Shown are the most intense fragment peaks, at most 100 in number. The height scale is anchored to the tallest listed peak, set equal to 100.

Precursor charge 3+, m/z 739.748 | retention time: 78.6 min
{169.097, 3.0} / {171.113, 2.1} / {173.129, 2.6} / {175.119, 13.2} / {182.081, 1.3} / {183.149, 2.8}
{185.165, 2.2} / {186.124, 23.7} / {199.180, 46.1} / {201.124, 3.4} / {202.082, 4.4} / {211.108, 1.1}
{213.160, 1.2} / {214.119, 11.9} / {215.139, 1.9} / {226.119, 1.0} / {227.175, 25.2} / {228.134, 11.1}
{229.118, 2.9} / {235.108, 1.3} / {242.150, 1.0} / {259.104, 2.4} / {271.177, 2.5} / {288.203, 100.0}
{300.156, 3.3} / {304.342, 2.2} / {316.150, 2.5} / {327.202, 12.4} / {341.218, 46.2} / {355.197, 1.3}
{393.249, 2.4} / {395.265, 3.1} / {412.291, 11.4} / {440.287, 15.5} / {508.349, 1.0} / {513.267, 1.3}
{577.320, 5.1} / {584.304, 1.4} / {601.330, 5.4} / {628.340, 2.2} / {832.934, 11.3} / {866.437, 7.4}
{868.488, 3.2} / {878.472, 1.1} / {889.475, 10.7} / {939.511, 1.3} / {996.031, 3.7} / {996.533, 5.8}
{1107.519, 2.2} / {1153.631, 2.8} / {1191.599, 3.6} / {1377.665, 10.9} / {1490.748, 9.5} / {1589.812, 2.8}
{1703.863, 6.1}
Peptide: IINVIGEPIDERGPIPTDLR, 0.90
Modifications: none
Elemental formula: C98H165N27O31
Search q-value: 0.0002
Neutral mass: 2216.222 Da
Peak annotations: 171.113 = internal IG, 175.119 = y1, 185.165 = internal VI-CO, 186.124 = internal NV-CO, 199.180 = a2, 201.124 = internal ID-CO, 213.160 = internal VI, 214.119 = internal NV, 227.175 = b2, 228.134 = internal IN, 229.118 = internal ID, 271.177 = y2-NH3, 288.203 = y2, 300.156 = internal IGE, 327.202 = internal INV, 341.218 = b3, 412.291 = a4, 440.287 = b4, 577.320 = y10^2, 584.304 = y5-NH3, 601.330 = y5, 832.934 = y15^2, 868.488 = y8, 889.475 = y16^2, 996.031 = y18^2, 996.533 = y18^2 M+1, 1153.631 = y10

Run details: The proteins underwent trypsin digestion. These spectra were measured on Q Exactive.